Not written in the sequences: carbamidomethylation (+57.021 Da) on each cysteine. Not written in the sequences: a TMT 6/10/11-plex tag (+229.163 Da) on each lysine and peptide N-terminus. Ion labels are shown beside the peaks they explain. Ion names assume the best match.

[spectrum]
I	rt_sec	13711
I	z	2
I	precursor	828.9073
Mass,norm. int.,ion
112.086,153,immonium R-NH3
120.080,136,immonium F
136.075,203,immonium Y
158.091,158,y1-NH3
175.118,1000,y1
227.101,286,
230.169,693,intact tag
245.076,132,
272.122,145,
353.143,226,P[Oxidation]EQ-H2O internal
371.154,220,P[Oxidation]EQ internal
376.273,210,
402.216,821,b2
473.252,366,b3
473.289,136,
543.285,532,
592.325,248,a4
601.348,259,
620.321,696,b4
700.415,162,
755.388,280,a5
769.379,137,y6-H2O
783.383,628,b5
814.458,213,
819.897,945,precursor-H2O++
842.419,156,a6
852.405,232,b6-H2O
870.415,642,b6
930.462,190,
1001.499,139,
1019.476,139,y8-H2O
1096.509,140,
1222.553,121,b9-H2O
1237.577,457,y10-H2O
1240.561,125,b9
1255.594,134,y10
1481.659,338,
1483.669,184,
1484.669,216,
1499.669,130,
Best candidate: GDAFYSP[Oxidation]EQLER
Assignment confidence: 50%
Also possible: none found

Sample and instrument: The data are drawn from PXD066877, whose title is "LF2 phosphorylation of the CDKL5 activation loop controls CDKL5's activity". The sample comes from Chlamydomonas reinhardtii. Experimental condition: method: TMT 6-plex, Q Exactive Plus. Proteolysis was carried out with trypsin. Fragmentation | HCD.